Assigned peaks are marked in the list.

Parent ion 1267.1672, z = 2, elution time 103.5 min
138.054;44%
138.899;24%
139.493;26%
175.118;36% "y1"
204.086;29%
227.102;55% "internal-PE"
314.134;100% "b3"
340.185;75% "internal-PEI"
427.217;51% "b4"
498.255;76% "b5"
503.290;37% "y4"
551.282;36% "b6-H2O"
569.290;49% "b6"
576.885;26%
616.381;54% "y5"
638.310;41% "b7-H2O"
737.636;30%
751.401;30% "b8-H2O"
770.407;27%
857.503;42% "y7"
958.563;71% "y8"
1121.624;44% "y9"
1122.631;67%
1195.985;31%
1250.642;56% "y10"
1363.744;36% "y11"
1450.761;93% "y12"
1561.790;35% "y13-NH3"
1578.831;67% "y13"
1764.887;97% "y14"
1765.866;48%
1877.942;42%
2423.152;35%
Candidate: SPEIAASLWQSLEYTQILQTVR
Probability: 99%
Could also be: none
Mods: none
Formula: C114H181N29O36
Calculated mass: 2532.3224 Da
Precursor mass error: -1.0 ppm
Bonds covered: 15 of 21
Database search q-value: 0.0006
From protein: Nuclear pore complex protein Nup205 (NUP205, Q92621)
Precursor neutral mass: 2532.320 Da

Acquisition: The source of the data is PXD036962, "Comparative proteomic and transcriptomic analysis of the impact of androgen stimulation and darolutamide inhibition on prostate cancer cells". Taxon: Homo sapiens. The sample: strain: VCaP; material: prostate cancer cell line. Enzyme: trypsin. Tandem mass spectra were obtained on Q Exactive Plus by means of HCD fragmentation.